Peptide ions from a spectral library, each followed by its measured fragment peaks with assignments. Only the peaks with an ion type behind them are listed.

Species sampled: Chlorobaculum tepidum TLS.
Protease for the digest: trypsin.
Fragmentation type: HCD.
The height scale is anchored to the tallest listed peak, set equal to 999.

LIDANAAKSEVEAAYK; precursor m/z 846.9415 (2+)
- 199.180	999 (a2)
- 342.202	589 (b3)
- 310.177	587 (y2)
- 896.436	576 (y8)
- 1095.567	502 (y10)
- 1024.530	491 (y9)
- 452.250	413 (y4)
- 372.152	377 (int(DANA))
- 227.175	353 (b2)
- 790.904	336 (y15 2+ isotope)
- 790.395	312 (y15 2+)
- 301.114	299 (int(DAN))
- 621.324	291 (b12 2+)
- 381.214	267 (y3)
- 257.124	243 (int(ANA))
- 581.291	242 (y5)
Assignment confidence: almost certain, 99%

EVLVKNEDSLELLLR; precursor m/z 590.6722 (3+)
- 643.413	999 (y5)
- 201.123	689 (a2)
- 514.372	591 (y4)
- 229.118	354 (b2)
- 401.287	320 (y3)
- 665.372	314 (y11 2+)
- 1201.643	300 (y10)
- 288.202	255 (y2)
- 756.497	205 (y6)
- 215.139	196 (int(LE-CO))
- 843.526	168 (y7)
- 213.159	161 (int(VL))
- 324.192	154 (b3-H2O)
- 625.402	150 (y5-H2O)
- 487.215	143 (int(KNED))
- 185.165	143 (int(VL-CO))
- 909.469	133 (b8-H2O)
- 714.904	132 (y12 2+)
- 1087.596	116 (y9)
- 243.132	112 (int(LE))
- 271.177	103 (y2-NH3)
- 228.171	92 (int(VK))
Assignment confidence: almost certain, 99%